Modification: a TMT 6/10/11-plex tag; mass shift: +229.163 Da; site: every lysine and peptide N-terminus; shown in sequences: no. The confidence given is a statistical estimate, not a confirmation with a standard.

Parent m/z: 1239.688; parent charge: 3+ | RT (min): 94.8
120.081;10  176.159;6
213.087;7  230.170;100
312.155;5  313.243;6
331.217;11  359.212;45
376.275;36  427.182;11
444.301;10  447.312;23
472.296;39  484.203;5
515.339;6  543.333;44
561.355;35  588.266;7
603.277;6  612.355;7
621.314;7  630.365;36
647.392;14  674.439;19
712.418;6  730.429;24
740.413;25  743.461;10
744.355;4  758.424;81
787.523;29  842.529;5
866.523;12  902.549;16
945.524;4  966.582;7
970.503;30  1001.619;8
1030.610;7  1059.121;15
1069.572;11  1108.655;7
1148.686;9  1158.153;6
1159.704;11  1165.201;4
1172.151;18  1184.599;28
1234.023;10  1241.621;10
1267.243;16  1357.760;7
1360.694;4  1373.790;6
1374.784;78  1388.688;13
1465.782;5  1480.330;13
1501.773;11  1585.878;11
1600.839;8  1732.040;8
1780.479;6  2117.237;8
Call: ELASQPDVDGFLVGGASLKPEFVDIINAK (high)
PTMs: only the fixed ones; Molecular formula: C161[13C]12H277N36[15N]3O50; Explained intensity: 90%; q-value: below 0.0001; Residues whose order the peaks leave open: P6-D7, G15-A16, S17-L18, P20-E21
Labelled peaks: 230.170 intact tag; 758.424 b5; 1374.784 y10; 359.212 b1; 543.333 b3; 472.296 b2; 630.365 b4; 376.275 y1; 561.355 y3; 970.503 b7; 787.523 y5; 1184.599 b9; 740.413 b5-H2O; 730.429 a5; 447.312 y2; 674.439 y4; 1172.151 b19 2+; 902.549 y6; 1267.243 y20 2+; 1059.121 y16 2+; 1388.688 b11; 1480.330 y24 2+; 866.523 y11 2+; 1501.773 b12; 331.217 a1; 427.182 PDVD internal; 1069.572 b8; 1234.023 p-NH3 3+; 120.081 F immonium; 1241.621 b10; 444.301 a2; 1148.686 y8; 2117.237 y16; 1600.839 b13; 1732.040 y11; 1001.619 y7; 966.582 y13 2+; 1108.655 y17 2+; 588.266 PEFVD internal; 213.087 PD internal; 1357.760 y10-NH3; 1030.610 y15 2+; 612.355 b4-H2O; 515.339 a3; 312.155 PDV internal; 484.203 PDVDG internal; 1465.782 b24 2+; 1360.694 a11; 1165.201 y18 2+

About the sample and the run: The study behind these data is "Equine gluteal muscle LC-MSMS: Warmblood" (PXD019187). Sample origin: Equus caballus. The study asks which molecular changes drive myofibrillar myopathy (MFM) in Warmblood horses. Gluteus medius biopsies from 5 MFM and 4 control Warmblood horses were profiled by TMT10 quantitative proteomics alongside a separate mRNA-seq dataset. Digestion of the proteins employed trypsin. Run on Q Exactive HF.